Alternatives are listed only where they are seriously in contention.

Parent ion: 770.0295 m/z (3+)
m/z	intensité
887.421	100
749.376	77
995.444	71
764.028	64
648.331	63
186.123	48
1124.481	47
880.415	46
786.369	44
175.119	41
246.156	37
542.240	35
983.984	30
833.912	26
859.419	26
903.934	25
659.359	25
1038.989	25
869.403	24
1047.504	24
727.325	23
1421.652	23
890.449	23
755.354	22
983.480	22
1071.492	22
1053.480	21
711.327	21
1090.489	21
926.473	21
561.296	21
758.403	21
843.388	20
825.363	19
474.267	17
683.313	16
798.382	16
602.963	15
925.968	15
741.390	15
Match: ALDRDSQTPSLEDMTSSAIDR, probability 99%
Modified residues: none; Formula: C92H154N28O39S; Calculated mass: 2307.0649 Da; Protein: Alkaline phosphatase 4 (BATR1942_02305, A0ABM5LUH3); Organism: Bacillus atrophaeus; Order taken from the database: A1-D5, S6-Q7, P9-S10, A18-D20
Peak assignments: {"y1": 175.12, "y4": 474.27, "y5": 561.30, "y6": 648.33, "y7": 749.38, "y8": 880.42, "y9": 995.44, "y10": 1124.48, "y13": 1421.65, "y13(2+)": 711.33, "y16(2+)": 869.40, "b7": 786.37, "b8": 887.42, "b10": 1071.49, "b10-H2O": 1053.48, "a8": 859.42, "p-H2O(3+)": 764.03, "int PSLED": 542.24}

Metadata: Species sampled: Bacillus atrophaeus ATCC 9372. Conditions of this sample: strain: ATCC 9372; material: spores; extract: SDS-PAGE single band, trypsin digest. The proteins had been digested by trypsin. Acquisition instrument: Q Exactive HF.